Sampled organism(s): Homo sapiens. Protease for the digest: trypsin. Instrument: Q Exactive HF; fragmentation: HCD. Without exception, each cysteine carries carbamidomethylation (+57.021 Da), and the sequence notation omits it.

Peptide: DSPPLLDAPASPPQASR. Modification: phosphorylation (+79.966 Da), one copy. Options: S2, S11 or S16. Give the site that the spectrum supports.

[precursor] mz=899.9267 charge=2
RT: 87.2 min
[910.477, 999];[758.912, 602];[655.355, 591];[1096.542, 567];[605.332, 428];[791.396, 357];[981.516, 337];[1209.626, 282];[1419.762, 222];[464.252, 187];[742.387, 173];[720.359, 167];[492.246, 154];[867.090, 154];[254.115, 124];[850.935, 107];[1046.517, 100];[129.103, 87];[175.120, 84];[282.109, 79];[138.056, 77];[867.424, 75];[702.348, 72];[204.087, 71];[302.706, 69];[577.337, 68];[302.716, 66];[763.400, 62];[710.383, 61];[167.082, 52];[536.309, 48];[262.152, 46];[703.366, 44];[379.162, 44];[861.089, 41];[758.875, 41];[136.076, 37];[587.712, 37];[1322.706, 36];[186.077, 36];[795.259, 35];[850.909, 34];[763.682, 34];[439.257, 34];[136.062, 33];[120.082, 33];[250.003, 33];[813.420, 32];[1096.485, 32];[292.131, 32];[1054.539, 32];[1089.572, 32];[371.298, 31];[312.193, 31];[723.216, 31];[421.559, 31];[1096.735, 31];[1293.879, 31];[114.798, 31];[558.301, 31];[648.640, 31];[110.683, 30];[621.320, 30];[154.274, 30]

It sits on S2: DS[Phospho]PPLLDAPASPPQASR. The site that agrees with y15^2 at 758.912, y9 at 910.477 and y11 at 1096.542 is S2 and not S11. Modification at S2 explains y6 at 655.355, y15^2 at 758.912 and y9 at 910.477; modification at S16 does not.

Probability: 0.99
Assignments: {"175.12": "y1", "262.15": "y2", "558.30": "y5", "655.36": "y6", "742.39": "y7", "813.42": "y8", "910.48": "y9", "981.52": "y10", "1096.54": "y11", "1209.63": "y12", "1322.71": "y13", "1419.76": "y14", "710.38": "y14^2", "758.91": "y15^2", "282.11": "b3-H3PO4", "379.16": "b4-H3PO4", "492.25": "b5-H3PO4", "605.33": "b6-H3PO4", "720.36": "b7-H3PO4", "791.40": "b8-H3PO4", "1046.52": "b11-H3PO4", "850.94": "precursor-H3PO4^2", "439.26": "PLLD internal", "536.31": "PPLLD internal"}